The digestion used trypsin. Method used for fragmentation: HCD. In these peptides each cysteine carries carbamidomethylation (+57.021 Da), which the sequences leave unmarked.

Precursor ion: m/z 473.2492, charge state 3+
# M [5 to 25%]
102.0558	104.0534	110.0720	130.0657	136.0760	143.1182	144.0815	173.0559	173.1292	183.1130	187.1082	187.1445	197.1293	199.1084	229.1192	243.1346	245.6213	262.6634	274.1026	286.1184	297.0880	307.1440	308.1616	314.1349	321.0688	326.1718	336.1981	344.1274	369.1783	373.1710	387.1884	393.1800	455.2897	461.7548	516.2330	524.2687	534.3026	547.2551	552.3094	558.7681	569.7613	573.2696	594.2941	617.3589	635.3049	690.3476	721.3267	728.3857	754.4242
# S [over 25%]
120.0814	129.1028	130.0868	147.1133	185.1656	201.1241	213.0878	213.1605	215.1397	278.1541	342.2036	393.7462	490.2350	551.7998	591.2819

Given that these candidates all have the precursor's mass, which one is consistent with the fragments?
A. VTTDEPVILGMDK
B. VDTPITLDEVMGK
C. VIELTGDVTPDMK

C, peptide VIELTGDVTPDMK. Number of matched b and y ions: 3 for A, 2 for B and 11 for C.

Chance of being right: 0.99
Assignments:
490.2350 → y(4)
278.1541 → y(2)
185.1656 → a(2)
201.1241 → internal VT
147.1133 → y(1)
129.1028 → y(1)-18
591.2819 → y(5)
213.0878 → internal PD
342.2036 → b(3)
213.1605 → b(2)
215.1397 → internal LT
130.0868 → y(1)-17
245.6213 → y(4)^2+
243.1346 → internal IE
274.1026 → internal TGD
728.3857 → b(7)
393.1800 → y(3)
102.0558 → Imm-E
173.1292 → internal VT-28
197.1293 → internal LT-18
573.2696 → y(5)-18
690.3476 → y(6)
455.2897 → b(4)
387.1884 → internal LTGD
173.0559 → internal GD
314.1349 → internal TPD
344.1274 → internal PDM
187.1445 → internal LT-28
183.1130 → internal VT-18
373.1710 → internal TGDV
199.1084 → internal TP
104.0534 → Imm-M